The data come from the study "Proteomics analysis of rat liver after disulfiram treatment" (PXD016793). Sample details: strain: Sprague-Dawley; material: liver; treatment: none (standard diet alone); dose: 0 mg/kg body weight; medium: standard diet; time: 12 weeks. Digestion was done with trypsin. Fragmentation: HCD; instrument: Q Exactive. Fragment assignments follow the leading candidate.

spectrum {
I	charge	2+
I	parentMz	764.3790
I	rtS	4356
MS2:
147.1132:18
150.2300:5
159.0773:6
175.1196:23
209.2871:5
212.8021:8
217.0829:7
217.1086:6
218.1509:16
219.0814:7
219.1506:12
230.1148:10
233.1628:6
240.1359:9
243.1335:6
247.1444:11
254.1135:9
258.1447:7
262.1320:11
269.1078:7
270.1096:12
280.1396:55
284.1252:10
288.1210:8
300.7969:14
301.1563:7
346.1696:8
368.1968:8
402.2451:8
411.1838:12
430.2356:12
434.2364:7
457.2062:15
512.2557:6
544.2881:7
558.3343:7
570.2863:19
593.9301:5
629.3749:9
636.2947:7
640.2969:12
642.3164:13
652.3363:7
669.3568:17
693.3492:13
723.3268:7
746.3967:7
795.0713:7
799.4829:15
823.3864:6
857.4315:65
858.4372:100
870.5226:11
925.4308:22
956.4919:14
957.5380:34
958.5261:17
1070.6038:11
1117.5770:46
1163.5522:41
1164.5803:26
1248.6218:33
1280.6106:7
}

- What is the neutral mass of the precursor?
  1526.743 Da = 2 × (m/z − 1.00728).

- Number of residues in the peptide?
  Length: 15 residues.

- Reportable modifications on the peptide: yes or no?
  Yes. Mods: carbamidomethylation on C5.

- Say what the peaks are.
  y1 175.12
y3 402.25
y5 558.33
y6 629.37
y8 799.48
y9 870.52
y10 957.54
y11 1117.58
y12 1248.62
y13++ 693.35
b3 280.14
b4 411.18
b3-H2O 262.13

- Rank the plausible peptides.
  AAHMC(+57.02)SAGLAGVINR
Conf.: 99%

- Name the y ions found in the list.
  y1, y3, y5, y6, y8, y9, y10, y11, y12 and y13.

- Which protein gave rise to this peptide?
  Hexokinase-4 (Gck, P17712), residues 378 to 392.